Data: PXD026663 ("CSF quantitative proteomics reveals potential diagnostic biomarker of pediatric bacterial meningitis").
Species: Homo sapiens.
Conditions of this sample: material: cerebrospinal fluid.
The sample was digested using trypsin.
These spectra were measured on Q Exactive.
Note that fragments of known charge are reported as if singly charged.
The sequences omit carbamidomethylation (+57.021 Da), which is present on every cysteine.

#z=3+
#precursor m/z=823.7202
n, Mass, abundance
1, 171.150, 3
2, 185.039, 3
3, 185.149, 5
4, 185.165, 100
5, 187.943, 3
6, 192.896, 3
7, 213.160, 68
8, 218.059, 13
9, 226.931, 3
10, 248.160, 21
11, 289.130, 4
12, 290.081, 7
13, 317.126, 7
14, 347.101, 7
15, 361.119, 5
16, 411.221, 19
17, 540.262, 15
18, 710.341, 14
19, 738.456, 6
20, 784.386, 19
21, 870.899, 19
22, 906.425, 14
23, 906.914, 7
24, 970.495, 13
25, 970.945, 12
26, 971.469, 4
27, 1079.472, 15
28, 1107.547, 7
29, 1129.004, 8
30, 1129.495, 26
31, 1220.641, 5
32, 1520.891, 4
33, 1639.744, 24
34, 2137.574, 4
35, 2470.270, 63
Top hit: IVVGCEATSCGDLHSVMLEYTK 0.99
Chemical formula: C104H169N27O36S3 | Calculated mass: 2468.1386 Da | Share of listed intensity explained: 72% | Bond coverage: 13 of 21 | Source protein: Reelin (RELN, P78509) | Residues: 3124-3145 | Organism: Homo sapiens | Stretches of unproven order: I1-V2, G4-C5, S9-D12, S15-V16, M17-L18, T21-K22
Matched peaks: {"185.165": "a2+", "213.160": "b2+", "218.059": "int GC", "248.160": "y2+", "290.081": "int CE", "317.126": "int VGC", "347.101": "int GCE", "361.119": "int CEA", "411.221": "y3+", "540.262": "y4+", "784.386": "y6+", "870.899": "y15++", "906.425": "y16++", "970.495": "y8+", "970.945": "y17++", "1079.472": "y19++", "1107.547": "y9+", "1129.004": "y20++", "1220.641": "y10+", "1639.744": "y14+"}